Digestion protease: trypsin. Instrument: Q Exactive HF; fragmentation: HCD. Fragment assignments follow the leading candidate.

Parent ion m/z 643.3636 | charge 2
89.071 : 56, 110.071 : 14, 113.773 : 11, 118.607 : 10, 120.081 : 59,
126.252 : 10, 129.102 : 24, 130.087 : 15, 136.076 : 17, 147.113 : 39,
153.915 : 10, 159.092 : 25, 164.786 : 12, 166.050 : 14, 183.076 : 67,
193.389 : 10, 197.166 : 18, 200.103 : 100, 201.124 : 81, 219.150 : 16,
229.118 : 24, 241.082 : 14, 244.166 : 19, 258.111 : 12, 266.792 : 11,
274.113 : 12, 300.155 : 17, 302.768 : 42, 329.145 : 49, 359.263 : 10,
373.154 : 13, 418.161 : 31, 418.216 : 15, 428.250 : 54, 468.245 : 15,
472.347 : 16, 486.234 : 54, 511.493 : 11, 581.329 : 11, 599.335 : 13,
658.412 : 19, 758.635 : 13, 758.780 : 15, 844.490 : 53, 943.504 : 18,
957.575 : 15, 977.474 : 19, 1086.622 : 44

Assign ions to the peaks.
129.102 = y1-H2O, 130.087 = y1-NH3, 147.113 = y1, 159.092 = imm W, 183.076 = b2-NH3, 200.103 = b2, 329.145 = b3, 359.263 = y3, 472.347 = y4, 486.234 = internal-LWE[Carbamidomethyl], 599.335 = y9-NH3^2+, 658.412 = y5, 844.490 = y6, 957.575 = y7, 1086.622 = y8

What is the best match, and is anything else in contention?
1. AQELWE[Carbamidomethyl]LIVK, probability 90%

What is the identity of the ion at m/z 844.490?
m/z 844.490: y6, the last 6 residues (WELIVK), charge 1+.